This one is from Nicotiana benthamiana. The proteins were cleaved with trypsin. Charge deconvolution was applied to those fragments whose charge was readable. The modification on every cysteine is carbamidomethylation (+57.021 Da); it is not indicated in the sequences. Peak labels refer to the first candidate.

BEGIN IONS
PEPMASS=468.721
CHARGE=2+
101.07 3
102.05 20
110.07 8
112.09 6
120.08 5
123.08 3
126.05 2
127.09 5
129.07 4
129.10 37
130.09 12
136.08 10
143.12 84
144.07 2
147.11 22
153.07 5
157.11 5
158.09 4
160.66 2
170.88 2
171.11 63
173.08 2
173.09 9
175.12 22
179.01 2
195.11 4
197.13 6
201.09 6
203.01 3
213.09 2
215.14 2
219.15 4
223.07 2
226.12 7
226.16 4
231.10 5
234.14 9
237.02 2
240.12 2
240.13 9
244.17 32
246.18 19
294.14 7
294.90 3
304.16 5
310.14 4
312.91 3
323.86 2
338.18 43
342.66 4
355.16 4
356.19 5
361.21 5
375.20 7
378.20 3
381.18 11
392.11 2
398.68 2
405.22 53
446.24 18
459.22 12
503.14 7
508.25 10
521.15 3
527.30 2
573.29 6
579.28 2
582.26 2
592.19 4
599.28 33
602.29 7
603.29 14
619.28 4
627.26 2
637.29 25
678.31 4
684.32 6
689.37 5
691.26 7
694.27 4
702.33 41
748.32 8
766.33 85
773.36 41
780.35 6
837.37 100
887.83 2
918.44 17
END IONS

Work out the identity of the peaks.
{"102.05": "E immonium", "129.10": "y1-H2O", "130.09": "y1-NH3", "143.12": "a2", "147.11": "y1", "171.11": "b2", "173.09": "internal AE-CO", "201.09": "internal AE", "246.18": "y2", "310.14": "y5-H2O++", "361.21": "y3", "392.11": "internal EM(ox)D", "508.25": "y4", "521.15": "internal EEM(ox)D", "573.29": "y5-CH4SO", "619.28": "y5-H2O", "637.29": "y5", "691.26": "b6", "702.33": "y6-CH4SO", "748.32": "y6-H2O", "766.33": "y6", "773.36": "y7-CH4SO", "837.37": "y7"}

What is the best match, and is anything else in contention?
VAEEM(ox)DVK - 0.99

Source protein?
RNA helicase (LOC104238425, A0A1U7XVU0, Nicotiana sylvestris), residues 114 to 121 (shared; other genes: 2).

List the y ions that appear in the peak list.
y1, y2, y3, y4, y5, y6 and y7.